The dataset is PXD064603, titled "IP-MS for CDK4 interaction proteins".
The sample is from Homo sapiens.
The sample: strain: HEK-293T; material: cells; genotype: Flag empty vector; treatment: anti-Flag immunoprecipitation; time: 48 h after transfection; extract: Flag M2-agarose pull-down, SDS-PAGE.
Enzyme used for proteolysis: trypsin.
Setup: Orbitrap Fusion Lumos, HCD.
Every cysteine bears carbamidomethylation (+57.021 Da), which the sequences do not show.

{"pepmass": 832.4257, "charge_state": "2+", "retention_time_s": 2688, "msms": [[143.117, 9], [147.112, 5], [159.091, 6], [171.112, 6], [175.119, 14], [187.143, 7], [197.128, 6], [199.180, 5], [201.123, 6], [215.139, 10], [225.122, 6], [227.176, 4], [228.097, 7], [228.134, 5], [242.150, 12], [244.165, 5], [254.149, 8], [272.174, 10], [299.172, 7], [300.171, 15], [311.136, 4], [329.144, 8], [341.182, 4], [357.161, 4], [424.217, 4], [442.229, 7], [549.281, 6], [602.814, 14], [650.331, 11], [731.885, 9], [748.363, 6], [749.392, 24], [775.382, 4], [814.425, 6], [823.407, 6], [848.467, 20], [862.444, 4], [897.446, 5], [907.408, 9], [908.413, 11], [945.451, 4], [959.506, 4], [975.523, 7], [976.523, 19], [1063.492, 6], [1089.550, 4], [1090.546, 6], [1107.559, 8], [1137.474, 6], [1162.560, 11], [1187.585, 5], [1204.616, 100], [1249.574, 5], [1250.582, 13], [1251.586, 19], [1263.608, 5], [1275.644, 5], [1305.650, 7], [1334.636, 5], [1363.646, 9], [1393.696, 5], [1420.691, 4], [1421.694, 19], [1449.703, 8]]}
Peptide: LTGSTPMQVVTCLTR
Match probability: 0.99
Could also be: none
PTMs: only the fixed ones
Chemical formula: C69H122N20O23S2
Monoisotopic mass: 1662.8433 Da
Precursor error: -3.9 ppm
Bonds covered: 10 of 14
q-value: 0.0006
Neutral mass: 1662.837 Da
Order not fixed by the main ion series: L1-T2, G3-S4, C12-T14
Annotated peaks:
175.119 y1
549.281 y4
650.331 y5
749.392 y6
848.467 y7
976.523 y8
1107.559 y9
1204.616 y10
602.814 y10++
1305.650 y11
1449.703 y13
215.139 b2
959.506 y8-NH3
1089.550 y9-H2O
1090.546 y9-NH3
1187.585 y10-NH3
197.128 b2-H2O
254.149 b3-H2O
341.182 b4-H2O
442.229 b5-H2O
897.446 b9-H2O
187.143 a2
244.165 a3
201.123 internal VT
228.134 internal QV
357.161 internal PMQ